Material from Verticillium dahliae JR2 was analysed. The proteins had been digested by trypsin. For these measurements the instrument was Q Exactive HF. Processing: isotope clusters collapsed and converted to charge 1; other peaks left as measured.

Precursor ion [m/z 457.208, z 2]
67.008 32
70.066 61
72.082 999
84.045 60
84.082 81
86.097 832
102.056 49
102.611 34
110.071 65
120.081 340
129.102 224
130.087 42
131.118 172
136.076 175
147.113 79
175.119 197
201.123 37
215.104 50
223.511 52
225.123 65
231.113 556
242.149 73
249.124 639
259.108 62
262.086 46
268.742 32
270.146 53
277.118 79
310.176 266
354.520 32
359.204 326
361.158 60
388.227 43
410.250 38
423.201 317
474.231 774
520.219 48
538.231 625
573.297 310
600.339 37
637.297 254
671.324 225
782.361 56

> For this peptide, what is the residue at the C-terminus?
Arginine, i.e. R.

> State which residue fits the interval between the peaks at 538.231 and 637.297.
With a residue mass of 99.068, valine (V) matches the gap of 99.066.

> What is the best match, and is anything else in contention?
EFVDTM(+15.99)R, probability 95%

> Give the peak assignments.
| m/z | ion |
|---|---|
| 72.082 | imm. V |
| 84.045 | imm. E-H2O |
| 102.056 | a1 |
| 120.081 | imm. F |
| 175.119 | y1 |
| 215.104 | internal VD |
| 249.124 | a2 |
| 259.108 | b2-H2O |
| 277.118 | b2 |
| 359.204 | y3-CH4SO |
| 423.201 | y3 |
| 474.231 | y4-CH4SO |
| 520.219 | y4-H2O |
| 538.231 | y4 |
| 573.297 | y5-CH4SO |
| 637.297 | y5 |

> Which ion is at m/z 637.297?
m/z 637.297 is due to y5, that is, the last 5 residues (VDTMR), charge 1+.

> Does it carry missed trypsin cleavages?
Zero.